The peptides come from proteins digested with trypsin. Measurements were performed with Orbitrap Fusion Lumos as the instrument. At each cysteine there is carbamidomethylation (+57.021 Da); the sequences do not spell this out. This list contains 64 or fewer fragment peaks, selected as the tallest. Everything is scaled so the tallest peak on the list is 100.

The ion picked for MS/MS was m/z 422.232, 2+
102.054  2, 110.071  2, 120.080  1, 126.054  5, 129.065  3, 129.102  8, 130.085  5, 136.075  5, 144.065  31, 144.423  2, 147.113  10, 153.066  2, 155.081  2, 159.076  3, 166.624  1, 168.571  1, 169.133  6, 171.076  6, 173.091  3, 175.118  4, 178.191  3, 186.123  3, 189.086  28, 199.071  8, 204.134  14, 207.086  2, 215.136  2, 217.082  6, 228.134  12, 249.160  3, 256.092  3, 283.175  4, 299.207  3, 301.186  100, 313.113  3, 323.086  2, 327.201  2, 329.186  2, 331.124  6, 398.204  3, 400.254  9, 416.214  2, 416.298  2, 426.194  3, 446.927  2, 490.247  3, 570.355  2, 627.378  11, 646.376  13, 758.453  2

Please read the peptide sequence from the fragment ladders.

The precursor at m/z 422.232 with charge 2+ has a neutral mass of 842.449 Da.

y-ion ladder, read starting at the C-terminus, from H2O plus a proton (19.018):
y1 147.113: +128.095 = K
y2 204.134: +57.021 = G
y3 301.186: +97.052 = P
y4 400.254: +99.068 = V
y6 570.355: +170.101 = possibly A + V, or G + L/I (order not shown)
y7 627.378: +57.023 = G
Step from the last y ion to MH+: 216.08 = possibly D + T, or E + S (order not shown)

b series from the N-terminal end, starting value H+ (1.007):
b2 217.082: +216.075 = possibly D + T, or E + S (order not shown)
b 331.124: +114.042 = perhaps N, or G + G

Across the two ladders, b 331.124 to the complement of y 570.355: 57.01 = G
Across the two ladders, b 331.124 to the complement of y 400.254: 113.09 = L/I

What the steps support is [gap 216.075]GGLVPGK; they leave the rest open. Read L as L or I.

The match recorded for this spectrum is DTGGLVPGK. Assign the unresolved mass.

216.075 Da is DT, whose residues add up to 216.075.
The peptide's calculated mass is 842.450 Da.

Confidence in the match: 0.99
What each peak is: 147.113 -> y1, 204.134 -> y2, 301.186 -> y3, 400.254 -> y4, 570.355 -> y6, 627.378 -> y7, 217.082 -> b2, 331.124 -> b4, 129.102 -> y1-H2O, 130.085 -> y1-NH3, 186.123 -> y2-H2O, 283.175 -> y3-H2O, 199.071 -> b2-H2O, 256.092 -> b3-H2O, 313.113 -> b4-H2O, 426.194 -> b5-H2O, 189.086 -> a2, 155.081 -> internal PG, 159.076 -> internal TG, 228.134 -> internal GGL, 327.201 -> internal GGLV